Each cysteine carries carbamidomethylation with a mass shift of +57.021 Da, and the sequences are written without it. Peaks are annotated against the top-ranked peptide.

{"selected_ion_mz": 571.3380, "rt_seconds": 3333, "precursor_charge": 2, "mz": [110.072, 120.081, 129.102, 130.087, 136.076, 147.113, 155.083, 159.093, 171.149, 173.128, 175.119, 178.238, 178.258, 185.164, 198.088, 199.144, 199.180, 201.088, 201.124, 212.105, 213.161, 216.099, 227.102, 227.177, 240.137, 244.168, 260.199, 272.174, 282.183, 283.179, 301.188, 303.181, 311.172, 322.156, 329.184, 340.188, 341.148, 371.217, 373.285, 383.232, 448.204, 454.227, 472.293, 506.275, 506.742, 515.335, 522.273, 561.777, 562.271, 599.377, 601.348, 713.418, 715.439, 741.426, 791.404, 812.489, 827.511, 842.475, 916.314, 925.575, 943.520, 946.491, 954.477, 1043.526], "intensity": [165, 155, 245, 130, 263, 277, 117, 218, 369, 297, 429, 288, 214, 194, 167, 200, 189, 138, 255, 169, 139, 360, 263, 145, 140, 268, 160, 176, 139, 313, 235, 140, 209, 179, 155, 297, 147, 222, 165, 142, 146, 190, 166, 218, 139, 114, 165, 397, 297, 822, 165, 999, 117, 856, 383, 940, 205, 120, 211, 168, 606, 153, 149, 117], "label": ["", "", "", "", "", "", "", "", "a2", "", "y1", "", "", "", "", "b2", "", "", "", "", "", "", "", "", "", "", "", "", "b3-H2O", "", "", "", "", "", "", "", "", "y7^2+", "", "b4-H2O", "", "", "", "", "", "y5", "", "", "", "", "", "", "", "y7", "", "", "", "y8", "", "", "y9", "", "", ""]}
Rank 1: VVTTPEVAAVR, 90%
Mods: none; Intensity explained: 20%; Cleavages seen: 5 of 10; Precursor neutral mass: 1140.661 Da; Peptide ends: one end was not made by the enzyme; Order not shown by the fragments: P5-E6, V7-V10

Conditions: Sampled organism(s): Moorella thermoacetica ATCC 39073. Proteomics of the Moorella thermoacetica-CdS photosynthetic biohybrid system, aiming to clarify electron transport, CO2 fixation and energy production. Sample conditions: strain: ATCC 39073. The digest was prepared with trypsin. These are HCD spectra acquired on Orbitrap Fusion Lumos.